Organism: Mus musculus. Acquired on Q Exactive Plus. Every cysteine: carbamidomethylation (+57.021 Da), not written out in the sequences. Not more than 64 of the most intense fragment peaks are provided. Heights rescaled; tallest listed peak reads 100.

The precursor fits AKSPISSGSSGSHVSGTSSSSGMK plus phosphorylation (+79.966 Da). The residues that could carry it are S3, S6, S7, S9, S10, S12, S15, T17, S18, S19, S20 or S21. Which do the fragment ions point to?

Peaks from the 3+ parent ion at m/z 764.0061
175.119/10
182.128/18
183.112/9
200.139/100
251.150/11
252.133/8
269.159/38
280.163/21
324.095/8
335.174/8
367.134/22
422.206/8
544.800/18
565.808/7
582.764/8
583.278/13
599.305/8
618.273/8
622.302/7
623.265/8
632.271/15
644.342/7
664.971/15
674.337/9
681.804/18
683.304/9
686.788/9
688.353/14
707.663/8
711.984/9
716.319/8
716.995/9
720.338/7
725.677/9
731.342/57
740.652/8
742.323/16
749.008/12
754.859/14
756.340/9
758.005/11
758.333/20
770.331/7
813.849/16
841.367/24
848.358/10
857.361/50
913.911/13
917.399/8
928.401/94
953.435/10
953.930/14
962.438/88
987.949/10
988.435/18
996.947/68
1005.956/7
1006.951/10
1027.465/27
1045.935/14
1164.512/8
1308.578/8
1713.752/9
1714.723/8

S3 carries the modification: AKS[Phospho]PISSGSSGSHVSGTSSSSGMK. Putting the modification on S3 matches b3 at 367.134, y19^2 at 857.361 and y21^2 at 962.438; putting it on S6 does not. Placement on S3 fits b3 at 367.134, y19^2 at 857.361 and y21^2 at 962.438; placement on S7 does not. b3 at 367.134, y19^2 at 857.361 and y21^2 at 962.438 will fit S3 but will not fit S9.

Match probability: 98%
Fragment ions:
- 182.128: b2-H2O
- 183.112: b2-NH3
- 200.139: b2
- 269.159: b3-H3PO4
- 335.174: y3
- 367.134: b3
- 422.206: y4
- 582.764: y12^2
- 583.278: b13-H3PO4^2
- 623.265: b13-H2O^2
- 632.271: b13^2
- 681.804: b14^2
- 683.304: y7
- 716.319: b15-H2O^2
- 731.342: precursor-H3PO4^3
- 758.005: precursor-H2O^3
- 758.333: precursor-NH3^3
- 770.331: y17^2
- 813.849: y18^2
- 841.367: y9
- 848.358: y19-H2O^2
- 857.361: y19^2
- 913.911: y20^2
- 928.401: y10
- 953.435: y21-H2O^2
- 953.930: y21-NH3^2
- 962.438: y21^2
- 996.947: y22-H3PO4^2
- 1027.465: y11
- 1045.935: y22^2
- 1164.512: y12
- 1308.578: y14
- 1713.752: y19